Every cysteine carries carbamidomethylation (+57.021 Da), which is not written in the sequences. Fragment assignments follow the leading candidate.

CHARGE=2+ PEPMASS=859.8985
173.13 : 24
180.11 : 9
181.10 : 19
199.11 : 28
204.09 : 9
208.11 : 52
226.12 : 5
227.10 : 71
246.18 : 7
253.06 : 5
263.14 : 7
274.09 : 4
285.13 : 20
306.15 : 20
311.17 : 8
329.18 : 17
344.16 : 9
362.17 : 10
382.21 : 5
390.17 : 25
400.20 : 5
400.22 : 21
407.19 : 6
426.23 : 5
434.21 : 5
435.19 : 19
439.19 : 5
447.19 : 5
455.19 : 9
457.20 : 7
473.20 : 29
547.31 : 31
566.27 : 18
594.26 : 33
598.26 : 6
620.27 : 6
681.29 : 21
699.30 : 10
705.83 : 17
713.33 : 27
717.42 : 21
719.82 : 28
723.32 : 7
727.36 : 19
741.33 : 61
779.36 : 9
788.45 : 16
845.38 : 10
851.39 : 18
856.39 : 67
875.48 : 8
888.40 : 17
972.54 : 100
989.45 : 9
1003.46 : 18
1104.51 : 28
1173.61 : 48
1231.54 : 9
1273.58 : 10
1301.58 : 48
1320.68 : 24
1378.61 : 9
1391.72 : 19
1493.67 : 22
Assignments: 263.14 y2 | 400.20 y3 | 856.39 y9 | 1003.46 y10 | 1493.67 y14 | 226.12 b2 | 741.33 y8-H2O | 1378.61 y13-H2O | 208.11 b2-H2O | 306.15 b3-NH3 | 434.21 b4-H2O | 435.19 b4-NH3 | 598.26 b5-NH3 | 699.30 b6-NH3 | 845.38 b7-H2O | 1301.58 b13-H2O | 719.82 b14-H2O++ | 390.17 int. PEY | 457.20 int. PSGSGA
Sequence: QPPEYTFPSGSGAHFP, 90%
Elemental formula: C80H107N19O24 | Monoisotopic mass: 1717.7736 Da | Intensity explained: 34% | Backbone bonds with an ion: 5 of 15 | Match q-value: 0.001 | From protein: Phosphatidylinositol 4-kinase type 2-alpha (Pi4k2a, Q2TBE6) | Residues: 14-29 | Taxon: Mus musculus | Order not shown by the fragments: Q1-P2, P3-T6, P8-A13, F15-P16

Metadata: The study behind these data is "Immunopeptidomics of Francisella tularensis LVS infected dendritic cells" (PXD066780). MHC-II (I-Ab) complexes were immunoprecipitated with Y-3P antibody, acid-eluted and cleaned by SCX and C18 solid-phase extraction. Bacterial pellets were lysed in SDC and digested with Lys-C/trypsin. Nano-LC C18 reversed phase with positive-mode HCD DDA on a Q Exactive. Measurement was carried out with no protease digestion. The spectra were recorded on Q Exactive.